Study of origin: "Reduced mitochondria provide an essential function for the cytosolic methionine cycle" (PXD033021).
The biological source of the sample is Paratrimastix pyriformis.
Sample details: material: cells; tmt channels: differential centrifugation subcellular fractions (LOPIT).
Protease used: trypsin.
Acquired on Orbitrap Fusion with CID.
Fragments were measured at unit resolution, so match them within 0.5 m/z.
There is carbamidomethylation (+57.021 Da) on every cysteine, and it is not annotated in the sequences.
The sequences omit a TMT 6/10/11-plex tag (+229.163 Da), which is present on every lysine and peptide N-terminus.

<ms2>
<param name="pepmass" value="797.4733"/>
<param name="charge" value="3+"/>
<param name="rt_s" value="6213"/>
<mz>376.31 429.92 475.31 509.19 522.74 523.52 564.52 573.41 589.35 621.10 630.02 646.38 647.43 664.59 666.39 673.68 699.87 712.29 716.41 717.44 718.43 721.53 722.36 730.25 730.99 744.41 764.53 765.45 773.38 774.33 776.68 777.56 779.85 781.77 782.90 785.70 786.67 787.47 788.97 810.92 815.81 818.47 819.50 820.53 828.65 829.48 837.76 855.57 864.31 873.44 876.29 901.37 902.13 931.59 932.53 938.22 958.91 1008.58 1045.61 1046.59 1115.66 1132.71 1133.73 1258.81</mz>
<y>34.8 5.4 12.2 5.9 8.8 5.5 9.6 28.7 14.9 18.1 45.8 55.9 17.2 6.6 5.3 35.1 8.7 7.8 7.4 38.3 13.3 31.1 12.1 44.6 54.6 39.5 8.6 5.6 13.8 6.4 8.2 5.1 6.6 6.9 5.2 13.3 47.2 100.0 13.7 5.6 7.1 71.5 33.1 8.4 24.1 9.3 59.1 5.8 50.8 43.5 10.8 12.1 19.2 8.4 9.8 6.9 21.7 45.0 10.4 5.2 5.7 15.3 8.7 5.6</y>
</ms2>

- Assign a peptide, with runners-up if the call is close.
  KEAAWTISNITAGNVK (prob. 0.99)

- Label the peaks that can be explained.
  * 376.31 = y(1)
* 475.31 = y(2)
* 589.35 = y(3)
* 646.38 = y(4)
* 717.44 = y(5)
* 818.47 = y(6)
* 931.59 = y(7)
* 1045.61 = y(8)
* 1132.71 = y(9)
* 716.41 = b(2)
* 787.47 = b(3)
* 429.92 = b(4)++
* 522.74 = b(5)++
* 573.41 = b(6)++
* 1258.81 = b(7)
* 630.02 = b(7)++
* 730.25 = b(9)++
* 873.44 = b(12)++
* 901.37 = b(13)++
* 958.91 = b(14)++
* 1115.66 = y(9)-NH3
* 721.53 = b(9)-H2O++
* 828.65 = b(11)-H2O++
* 673.68 = b(8)++ or y(11)++
* 837.76 = b(11)++ or y(14)++
* 647.43 = y(4) 13C
* 718.43 = y(5) 13C
* 819.50 = y(6) 13C
* 1046.59 = y(8) 13C
* 1133.73 = y(9) 13C

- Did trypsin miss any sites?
  1, on the C-terminal side of K1.